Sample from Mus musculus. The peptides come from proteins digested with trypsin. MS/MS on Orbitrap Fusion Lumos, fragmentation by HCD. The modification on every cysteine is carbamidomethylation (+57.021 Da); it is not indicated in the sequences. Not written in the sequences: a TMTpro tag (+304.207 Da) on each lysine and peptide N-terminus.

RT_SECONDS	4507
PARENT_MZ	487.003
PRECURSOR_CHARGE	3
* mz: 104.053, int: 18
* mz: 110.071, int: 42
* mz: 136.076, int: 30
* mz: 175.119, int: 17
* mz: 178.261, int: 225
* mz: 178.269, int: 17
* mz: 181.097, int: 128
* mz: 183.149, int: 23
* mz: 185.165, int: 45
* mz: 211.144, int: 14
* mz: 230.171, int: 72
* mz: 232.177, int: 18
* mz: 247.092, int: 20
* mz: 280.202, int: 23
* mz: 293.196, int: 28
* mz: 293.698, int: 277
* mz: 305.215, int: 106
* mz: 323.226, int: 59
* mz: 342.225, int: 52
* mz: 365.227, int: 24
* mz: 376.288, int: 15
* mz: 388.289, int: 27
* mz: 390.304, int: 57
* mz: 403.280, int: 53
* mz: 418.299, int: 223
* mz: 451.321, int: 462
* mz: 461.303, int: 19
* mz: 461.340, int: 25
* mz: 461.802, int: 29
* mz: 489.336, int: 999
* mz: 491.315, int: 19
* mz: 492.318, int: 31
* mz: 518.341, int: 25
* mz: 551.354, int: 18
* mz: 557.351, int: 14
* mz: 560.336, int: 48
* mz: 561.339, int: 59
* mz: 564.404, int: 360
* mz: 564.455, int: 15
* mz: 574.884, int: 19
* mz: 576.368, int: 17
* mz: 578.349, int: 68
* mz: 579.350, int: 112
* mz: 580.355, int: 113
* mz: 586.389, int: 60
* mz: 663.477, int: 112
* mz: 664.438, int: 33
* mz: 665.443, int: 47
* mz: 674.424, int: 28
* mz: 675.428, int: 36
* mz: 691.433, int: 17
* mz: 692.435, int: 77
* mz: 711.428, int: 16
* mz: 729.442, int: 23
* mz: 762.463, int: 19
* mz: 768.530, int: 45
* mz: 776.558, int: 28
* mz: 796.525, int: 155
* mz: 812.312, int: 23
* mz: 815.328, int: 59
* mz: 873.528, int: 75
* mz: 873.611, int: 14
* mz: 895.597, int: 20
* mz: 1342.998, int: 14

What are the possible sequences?
  LAPPLVIK - 0.99

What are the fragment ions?
y1	451.321
y2	564.404
y3	663.477
y4	776.558
y5	873.611
b1	418.299
b2	489.336
b3	586.389
b5	796.525
b6	895.597
a1	390.304
a2	461.340
a5	768.530
int PL-CO	183.149
int PL	211.144
whole tag	305.215

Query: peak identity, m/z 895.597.
m/z 895.597 represents b6, namely the first 6 residues (LAPPLV), charge 1+.

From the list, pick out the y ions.
y1, y2, y3, y4 and y5.